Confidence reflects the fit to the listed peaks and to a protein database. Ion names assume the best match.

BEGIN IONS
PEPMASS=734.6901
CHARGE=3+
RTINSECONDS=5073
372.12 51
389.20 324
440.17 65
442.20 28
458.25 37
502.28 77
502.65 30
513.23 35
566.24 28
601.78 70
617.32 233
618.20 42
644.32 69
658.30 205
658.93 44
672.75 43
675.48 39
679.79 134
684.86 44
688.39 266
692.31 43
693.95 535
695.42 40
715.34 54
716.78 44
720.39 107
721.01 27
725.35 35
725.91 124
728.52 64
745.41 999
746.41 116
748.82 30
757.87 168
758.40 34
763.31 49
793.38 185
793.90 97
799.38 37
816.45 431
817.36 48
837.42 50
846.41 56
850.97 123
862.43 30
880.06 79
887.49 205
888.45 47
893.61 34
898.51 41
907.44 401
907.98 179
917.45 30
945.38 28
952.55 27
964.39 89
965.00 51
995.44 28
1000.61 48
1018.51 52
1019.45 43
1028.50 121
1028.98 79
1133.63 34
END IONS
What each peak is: {"389.20": "y3+", "502.28": "y4+", "617.32": "y5+", "688.39": "y6+", "745.41": "y7+", "816.45": "y8+", "887.49": "y9+", "1000.61": "y10+", "846.41": "b8+", "945.38": "b9+", "566.24": "b11++", "601.78": "b12++", "658.30": "b13++", "693.95": "b14++", "757.87": "b16++", "793.38": "b17++", "850.97": "b18++", "907.44": "b19++", "964.39": "b20++", "799.38": "y8-NH3+", "720.39": "b15-H2O++", "1028.50": "b21++ or y21++", "618.20": "y5+ 13C", "746.41": "y7+ 13C", "817.36": "y8+ 13C", "888.45": "y9+ 13C"}
Candidate sequences:
1. FDDKDPGAVDAALAAGADINQK, 0.99
Modifications: none | Theoretical neutral mass: 2201.0600 Da | Precursor mass error: -5.2 ppm | Intensity explained: 71% | Bond coverage: 12 of 21 | Order not shown by the fragments: F1-A8, D10-A11, Q21-K22

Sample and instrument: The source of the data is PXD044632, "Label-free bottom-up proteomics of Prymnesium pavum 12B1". Derived from Prymnesium parvum. Conditions of this sample: strain: 12B1; material: lyophilized cell pellet; extract: tryptic peptides (urea/SDS lysate). Protein cleavage by trypsin. The instrument was Orbitrap Fusion, and the fragmentation method was CID. The fragment scans are low resolution (about ±0.5 m/z).